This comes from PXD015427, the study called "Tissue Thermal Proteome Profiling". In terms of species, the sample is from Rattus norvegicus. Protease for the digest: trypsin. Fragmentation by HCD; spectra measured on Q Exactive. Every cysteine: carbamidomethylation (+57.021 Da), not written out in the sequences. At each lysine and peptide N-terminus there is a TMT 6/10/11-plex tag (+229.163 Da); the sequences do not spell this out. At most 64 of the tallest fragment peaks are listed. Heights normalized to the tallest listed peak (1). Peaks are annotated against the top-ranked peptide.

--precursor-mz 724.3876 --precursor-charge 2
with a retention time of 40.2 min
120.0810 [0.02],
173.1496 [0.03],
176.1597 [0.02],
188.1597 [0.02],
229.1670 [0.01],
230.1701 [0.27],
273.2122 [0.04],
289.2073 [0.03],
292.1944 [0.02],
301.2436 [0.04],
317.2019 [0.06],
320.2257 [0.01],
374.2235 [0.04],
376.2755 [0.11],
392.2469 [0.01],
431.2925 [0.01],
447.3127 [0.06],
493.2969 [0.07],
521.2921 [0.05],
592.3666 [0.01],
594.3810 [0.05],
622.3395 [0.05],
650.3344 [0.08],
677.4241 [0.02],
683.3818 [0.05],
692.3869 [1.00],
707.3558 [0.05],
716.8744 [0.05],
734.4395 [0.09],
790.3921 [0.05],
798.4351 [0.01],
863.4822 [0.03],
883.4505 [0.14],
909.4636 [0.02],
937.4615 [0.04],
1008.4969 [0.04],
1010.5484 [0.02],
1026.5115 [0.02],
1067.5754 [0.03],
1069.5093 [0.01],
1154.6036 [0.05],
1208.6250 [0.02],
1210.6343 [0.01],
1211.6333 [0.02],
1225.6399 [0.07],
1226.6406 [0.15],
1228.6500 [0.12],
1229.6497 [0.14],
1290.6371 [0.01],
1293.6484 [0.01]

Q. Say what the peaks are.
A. 376.2755 y1 +K, 447.3127 y2 +A, 594.3810 y3 +F, 798.4351 y5 +GM[Oxidation], 317.2019 b1 +S, 374.2235 b2 +G, 521.2921 b3 +F, 650.3344 b4 +E, 707.3558 b5 +G, 734.4395 y5-CH4SO, 863.4822 y6-CH4SO, 909.4636 y6-H2O, 1010.5484 y7-CH4SO, 1067.5754 y8-CH4SO, 790.3921 b6-CH4SO, 937.4615 b7-CH4SO, 1008.4969 b8-CH4SO, 289.2073 a1, 493.2969 a3, 622.3395 a4, 692.3869 parent-CH4SO 2+, 120.0810 imm. F, 230.1701 intact tag

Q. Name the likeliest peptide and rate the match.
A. SGFEGM[Oxidation]FAK [99%]

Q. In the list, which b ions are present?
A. b1, b2, b3, b4 and b5.